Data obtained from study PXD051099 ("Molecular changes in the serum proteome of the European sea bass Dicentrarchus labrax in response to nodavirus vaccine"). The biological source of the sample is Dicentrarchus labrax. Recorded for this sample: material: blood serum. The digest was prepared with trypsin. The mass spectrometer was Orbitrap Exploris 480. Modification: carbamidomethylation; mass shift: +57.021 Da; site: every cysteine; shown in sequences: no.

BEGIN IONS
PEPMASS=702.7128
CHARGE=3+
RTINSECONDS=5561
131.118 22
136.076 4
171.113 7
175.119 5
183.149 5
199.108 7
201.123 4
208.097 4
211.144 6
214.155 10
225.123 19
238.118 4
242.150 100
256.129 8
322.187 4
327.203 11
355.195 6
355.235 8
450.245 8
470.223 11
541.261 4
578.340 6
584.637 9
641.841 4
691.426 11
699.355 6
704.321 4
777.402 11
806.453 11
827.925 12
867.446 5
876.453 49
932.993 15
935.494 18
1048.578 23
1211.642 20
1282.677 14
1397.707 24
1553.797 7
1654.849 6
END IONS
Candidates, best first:
1) IQLPTGVDAYLEDLKQFR (firm)
Mods: none
Molecular formula: C96H152N24O29
Calculated mass: 2105.1157 Da
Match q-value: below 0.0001
Precursor neutral mass: 2105.117 Da
Order not shown by the fragments: I1-Q2, G6-V7
Fragment ions: 242.150 = b2 | 876.453 = y15++ | 1397.707 = y11 | 1048.578 = y8 | 1211.642 = y9 | 225.123 = b2-NH3 | 935.494 = y7 | 932.993 = y16++ | 1282.677 = y10 | 827.925 = y14++ | 806.453 = y6 | 777.402 = y13++ | 470.223 = PTGVD internal | 691.426 = y5 | 214.155 = a2 | 584.637 = y15+++ | 355.235 = b3 | 450.245 = y3 | 256.129 = PTG internal | 171.113 = PT-CO internal | 199.108 = PT internal | 1553.797 = y13 | 211.144 = LP internal | 578.340 = y4 | 355.195 = PTGV internal | 699.355 = y11++ | 1654.849 = y14 | 183.149 = LP-CO internal | 867.446 = y15-H2O++ | 175.119 = y1 | 541.261 = PTGVDA internal | 641.841 = y10++ | 238.118 = PTG-H2O internal | 322.187 = y2 | 136.076 = imm(Y)